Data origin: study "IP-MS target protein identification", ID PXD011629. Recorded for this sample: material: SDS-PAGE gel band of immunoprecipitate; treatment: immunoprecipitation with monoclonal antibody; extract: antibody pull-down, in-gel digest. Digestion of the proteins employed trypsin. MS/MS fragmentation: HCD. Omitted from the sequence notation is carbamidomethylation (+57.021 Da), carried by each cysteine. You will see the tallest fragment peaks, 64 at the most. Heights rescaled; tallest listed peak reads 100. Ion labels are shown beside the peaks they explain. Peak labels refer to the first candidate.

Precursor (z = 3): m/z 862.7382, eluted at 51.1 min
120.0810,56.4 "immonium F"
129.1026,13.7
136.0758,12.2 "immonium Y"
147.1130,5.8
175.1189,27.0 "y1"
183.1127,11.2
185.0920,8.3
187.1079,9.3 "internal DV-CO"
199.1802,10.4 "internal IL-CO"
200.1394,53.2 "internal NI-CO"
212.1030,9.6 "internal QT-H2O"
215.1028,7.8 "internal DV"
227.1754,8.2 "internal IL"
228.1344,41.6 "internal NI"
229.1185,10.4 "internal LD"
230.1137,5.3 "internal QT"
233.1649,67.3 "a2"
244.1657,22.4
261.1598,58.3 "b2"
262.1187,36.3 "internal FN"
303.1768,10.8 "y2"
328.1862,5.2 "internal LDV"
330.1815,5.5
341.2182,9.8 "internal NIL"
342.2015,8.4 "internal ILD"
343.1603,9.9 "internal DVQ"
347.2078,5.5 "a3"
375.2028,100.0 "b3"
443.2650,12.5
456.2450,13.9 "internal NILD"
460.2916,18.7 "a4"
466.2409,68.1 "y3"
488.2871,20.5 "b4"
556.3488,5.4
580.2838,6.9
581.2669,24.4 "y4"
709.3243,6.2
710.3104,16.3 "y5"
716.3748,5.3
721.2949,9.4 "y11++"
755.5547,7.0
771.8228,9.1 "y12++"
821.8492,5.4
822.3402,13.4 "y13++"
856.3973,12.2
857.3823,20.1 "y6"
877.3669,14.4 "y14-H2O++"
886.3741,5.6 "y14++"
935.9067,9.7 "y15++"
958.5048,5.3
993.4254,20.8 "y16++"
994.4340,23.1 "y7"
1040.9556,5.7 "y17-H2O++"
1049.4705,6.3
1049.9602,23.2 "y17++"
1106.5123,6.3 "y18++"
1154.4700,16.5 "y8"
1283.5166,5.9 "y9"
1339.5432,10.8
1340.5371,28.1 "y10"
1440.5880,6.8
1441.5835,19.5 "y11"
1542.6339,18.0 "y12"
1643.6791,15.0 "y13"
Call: LFNILDVQTTTGECHFEN(+0.98)YQR
ID confidence: near certain
Runners-up: n/a
Modified residues: deamidation on N18; Backbone bonds with an ion: 19 of 20; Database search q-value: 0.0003; Measured neutral mass: 2585.193 Da